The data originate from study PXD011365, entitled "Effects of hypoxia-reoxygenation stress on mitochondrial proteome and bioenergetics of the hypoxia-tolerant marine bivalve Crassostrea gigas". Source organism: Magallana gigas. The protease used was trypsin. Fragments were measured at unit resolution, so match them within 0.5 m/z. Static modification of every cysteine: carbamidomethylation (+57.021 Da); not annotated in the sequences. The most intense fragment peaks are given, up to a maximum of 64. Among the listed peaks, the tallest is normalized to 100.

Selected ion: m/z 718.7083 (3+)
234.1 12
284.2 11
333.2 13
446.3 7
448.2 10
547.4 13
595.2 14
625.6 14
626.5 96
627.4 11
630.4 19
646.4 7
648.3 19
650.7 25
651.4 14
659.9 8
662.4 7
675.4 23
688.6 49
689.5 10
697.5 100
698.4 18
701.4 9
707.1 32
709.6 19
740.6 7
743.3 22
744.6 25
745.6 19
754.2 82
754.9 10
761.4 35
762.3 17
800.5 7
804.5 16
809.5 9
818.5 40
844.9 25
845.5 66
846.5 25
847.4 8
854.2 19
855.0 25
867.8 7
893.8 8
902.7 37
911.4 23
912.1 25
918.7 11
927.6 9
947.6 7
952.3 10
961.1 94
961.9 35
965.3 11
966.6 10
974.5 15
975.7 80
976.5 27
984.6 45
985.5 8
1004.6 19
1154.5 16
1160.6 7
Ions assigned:
  697.5 y13 2+
  961.1 b18 2+
  754.2 y14 2+
  845.5 y8
  984.6 y18 2+
  818.5 y15 2+ or b8
  902.7 b17-H2O 2+
  761.4 b7
  846.5 y8 iso1
  855.0 b16 2+
  675.4 y6
  911.4 b17 2+
  743.3 b7-H2O
  648.3 b6
  854.2 y16 2+
  1004.6 b19 2+
  630.4 b6-H2O
  762.3 b7 iso1
  804.5 b15 2+
  974.5 y9
  595.2 y11 2+
  547.4 y5
  333.2 y3
  234.1 y2
  965.3 b9
  284.2 b3-NH3
  448.2 b4
  927.6 y17 2+
  646.4 b12-H2O 2+
  800.5 b8-H2O
  740.6 b14 2+
  947.6 b9-H2O
  446.3 y4
Putative peptide: SVNFAEIGFNTEGLQTLVSK 99%
Formula: C96H152N24O32
Error: +1.2 ppm
Cleavages seen: 14 of 19
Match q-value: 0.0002
Measured neutral mass: 2153.103 Da